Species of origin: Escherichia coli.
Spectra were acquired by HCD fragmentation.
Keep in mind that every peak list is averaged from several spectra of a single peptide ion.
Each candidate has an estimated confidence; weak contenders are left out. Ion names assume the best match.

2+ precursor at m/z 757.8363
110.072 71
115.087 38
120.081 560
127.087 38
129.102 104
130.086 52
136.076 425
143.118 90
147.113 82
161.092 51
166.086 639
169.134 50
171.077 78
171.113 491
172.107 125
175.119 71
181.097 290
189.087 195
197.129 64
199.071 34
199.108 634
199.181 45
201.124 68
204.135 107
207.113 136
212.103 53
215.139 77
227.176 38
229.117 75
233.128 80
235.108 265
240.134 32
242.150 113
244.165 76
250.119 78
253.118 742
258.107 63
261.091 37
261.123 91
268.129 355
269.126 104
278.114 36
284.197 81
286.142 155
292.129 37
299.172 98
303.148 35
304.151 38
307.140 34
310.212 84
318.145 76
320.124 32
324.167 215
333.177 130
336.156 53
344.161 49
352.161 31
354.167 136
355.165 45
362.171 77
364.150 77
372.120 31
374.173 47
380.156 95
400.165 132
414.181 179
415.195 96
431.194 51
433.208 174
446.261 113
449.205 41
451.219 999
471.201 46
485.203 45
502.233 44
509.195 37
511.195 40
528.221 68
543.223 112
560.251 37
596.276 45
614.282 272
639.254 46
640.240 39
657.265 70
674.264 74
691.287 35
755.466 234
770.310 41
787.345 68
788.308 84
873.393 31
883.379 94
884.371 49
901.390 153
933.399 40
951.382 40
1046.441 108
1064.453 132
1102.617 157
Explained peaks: 166.086 y1; 253.118 y2; 354.167 y3; 451.219 y4; 614.282 y5; 212.103 b3; 269.126 b4; 400.165 b5; 528.221 b6; 657.265 b7; 788.308 b8; 901.390 b9; 1064.453 b10; 235.108 y2-H2O; 336.156 y3-H2O; 433.208 y4-H2O; 596.276 y5-H2O; 511.195 b6-NH3; 639.254 b7-H2O; 640.240 b7-NH3; 883.379 b9-H2O; 884.371 b9-NH3; 1046.441 b10-H2O; 873.393 a9; 161.092 TS-CO internal; 171.077 TS-H2O internal; 171.113 PT-CO internal; 181.097 PT-H2O internal; 189.087 TS internal; 199.108 PT internal; 233.128 YP-CO internal; 258.107 QE internal; 261.091 EM internal; 261.123 YP internal; 268.129 PTS-H2O internal; 286.142 PTS internal; 344.161 YPT-H2O internal; 362.171 YPT internal; 374.173 EML internal; 414.181 PGMQ internal; 449.205 YPTS internal; 502.233 QEML internal; 543.223 PGMQE internal; 674.264 PGMQEM internal; 120.081 immonium F; 136.076 immonium Y; 355.165 y3 13C
Suggested sequence: GGPGMQEMLYPTSF
Conf.: 99%
Intensity explained: 69%
Source protein: Dihydroxy-acid dehydratase (ilvD, P05791)
Location: 485-498
Stretches of unproven order: G1-P3